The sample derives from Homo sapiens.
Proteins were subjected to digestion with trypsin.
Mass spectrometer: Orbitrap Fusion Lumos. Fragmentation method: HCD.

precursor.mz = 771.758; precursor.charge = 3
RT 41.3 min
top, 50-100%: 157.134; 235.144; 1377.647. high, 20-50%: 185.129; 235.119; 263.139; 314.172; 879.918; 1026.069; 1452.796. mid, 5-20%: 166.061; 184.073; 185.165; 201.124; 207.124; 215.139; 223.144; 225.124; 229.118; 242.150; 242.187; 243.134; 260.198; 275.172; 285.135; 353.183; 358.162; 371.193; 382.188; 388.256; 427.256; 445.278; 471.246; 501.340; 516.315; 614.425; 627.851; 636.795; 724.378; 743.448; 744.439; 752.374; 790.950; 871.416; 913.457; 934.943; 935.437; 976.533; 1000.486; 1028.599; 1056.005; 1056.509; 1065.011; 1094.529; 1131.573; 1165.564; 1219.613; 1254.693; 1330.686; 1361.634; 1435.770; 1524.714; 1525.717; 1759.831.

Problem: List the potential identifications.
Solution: VYVEELKPTPEGDLEILLQK
Probability: 0.99

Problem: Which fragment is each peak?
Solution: a2 at 235.144; b2 at 263.139; y2 at 275.172; internal-VEE at 358.162; y3 at 388.256; internal-VEEL at 471.246; y4 at 501.340; y5 at 614.425; y11(2+) at 627.851; y14(2+) at 790.950; y17(2+) at 976.533; y18(2+) at 1026.069; y9 at 1028.599; y11 at 1254.693; y13-NH3 at 1435.770; y13 at 1452.796

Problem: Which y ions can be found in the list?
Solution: y2, y3, y4, y5, y9, y11, y13, y14, y17 and y18.